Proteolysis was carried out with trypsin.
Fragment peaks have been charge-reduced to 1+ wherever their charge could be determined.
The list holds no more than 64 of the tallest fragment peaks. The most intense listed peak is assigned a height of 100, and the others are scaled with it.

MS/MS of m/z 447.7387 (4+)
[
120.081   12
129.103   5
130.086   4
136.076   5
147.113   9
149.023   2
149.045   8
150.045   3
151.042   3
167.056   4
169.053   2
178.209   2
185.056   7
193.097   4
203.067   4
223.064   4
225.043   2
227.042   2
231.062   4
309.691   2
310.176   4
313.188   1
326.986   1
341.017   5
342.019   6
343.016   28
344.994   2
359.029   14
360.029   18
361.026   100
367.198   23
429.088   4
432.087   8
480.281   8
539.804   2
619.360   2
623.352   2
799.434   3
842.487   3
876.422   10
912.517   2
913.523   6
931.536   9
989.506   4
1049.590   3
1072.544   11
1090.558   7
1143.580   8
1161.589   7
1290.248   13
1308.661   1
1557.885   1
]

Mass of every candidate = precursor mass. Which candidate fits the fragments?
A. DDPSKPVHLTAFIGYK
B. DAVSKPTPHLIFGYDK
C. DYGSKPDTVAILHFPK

Option A: DDPSKPVHLTAFIGYK.

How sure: firm, 99%
Ion assignments: 120.081 [immonium F], 129.103 [y1-H2O+], 130.086 [y1-NH3+], 136.076 [immonium Y], 147.113 [y1+], 203.067 [a2+], 231.062 [b2+], 310.176 [y2+], 313.188 [int PSK], 367.198 [y3+], 480.281 [y4+], 619.360 [int PVHLTA], 623.352 [y11++], 799.434 [y7+], 876.422 [b8+], 912.517 [y8+], 989.506 [b9+], 1049.590 [y9+], 1072.544 [b10-H2O+], 1090.558 [b10+], 1143.580 [b11-H2O+], 1161.589 [b11+], 1308.661 [b12+], 1557.885 [y14+]